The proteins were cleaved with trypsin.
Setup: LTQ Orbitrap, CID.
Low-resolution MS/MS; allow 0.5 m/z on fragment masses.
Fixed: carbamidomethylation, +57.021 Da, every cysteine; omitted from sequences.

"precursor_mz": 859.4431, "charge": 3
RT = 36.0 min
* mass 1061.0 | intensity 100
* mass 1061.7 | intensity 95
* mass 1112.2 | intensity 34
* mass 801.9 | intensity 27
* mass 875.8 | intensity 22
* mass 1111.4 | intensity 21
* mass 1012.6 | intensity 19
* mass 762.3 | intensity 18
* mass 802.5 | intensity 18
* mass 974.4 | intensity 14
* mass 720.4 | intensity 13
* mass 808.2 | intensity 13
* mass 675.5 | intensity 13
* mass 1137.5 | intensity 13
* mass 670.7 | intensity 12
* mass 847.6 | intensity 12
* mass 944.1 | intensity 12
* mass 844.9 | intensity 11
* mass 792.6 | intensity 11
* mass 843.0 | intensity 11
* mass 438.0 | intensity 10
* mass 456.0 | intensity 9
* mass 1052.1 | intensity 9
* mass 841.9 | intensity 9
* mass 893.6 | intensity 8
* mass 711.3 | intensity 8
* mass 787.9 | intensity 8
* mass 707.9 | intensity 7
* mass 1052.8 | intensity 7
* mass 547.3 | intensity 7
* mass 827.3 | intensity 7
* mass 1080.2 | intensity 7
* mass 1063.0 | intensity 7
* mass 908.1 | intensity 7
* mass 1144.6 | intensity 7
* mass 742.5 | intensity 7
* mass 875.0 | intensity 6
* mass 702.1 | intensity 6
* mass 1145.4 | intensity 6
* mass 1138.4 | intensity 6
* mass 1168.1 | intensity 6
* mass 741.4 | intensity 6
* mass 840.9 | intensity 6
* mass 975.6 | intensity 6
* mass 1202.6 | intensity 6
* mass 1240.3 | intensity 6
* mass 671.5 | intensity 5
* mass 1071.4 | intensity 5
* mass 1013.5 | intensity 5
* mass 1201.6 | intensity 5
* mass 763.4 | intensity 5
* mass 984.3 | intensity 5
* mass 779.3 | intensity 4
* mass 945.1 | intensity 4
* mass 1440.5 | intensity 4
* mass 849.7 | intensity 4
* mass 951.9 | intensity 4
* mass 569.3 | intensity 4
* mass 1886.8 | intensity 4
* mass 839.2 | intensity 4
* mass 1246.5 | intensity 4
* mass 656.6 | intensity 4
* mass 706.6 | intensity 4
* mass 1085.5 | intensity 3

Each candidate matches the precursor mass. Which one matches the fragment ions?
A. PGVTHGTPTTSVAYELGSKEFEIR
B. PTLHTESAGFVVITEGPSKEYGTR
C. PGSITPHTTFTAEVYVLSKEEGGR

C.

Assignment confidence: firm
Marked peaks:
1061.0  y19^2+
801.9  b15^2+
1111.4  y20^2+
1012.6  y18^2+
762.3  y7
974.4  y9
720.4  b14^2+ or b20^3+
808.2  y22^3+
675.5  y6 or y18^3+
1137.5  y10
670.7  b13^2+
944.1  y17^2+
843.0  y15^2+
456.0  b5 or y12^3+
1052.1  y19-H2O^2+
893.6  y16^2+
711.3  b14-H2O^2+
547.3  y5
1080.2  b20^2+
908.1  b17^2+
1144.6  b21^2+
1138.4  y10 iso1
1168.1  y21^2+
975.6  y9 iso1
1202.6  y22-H2O^2+
1240.3  y23^2+
1201.6  b23^2+
763.4  y7 iso1
569.3  y10^2+
1886.8  y17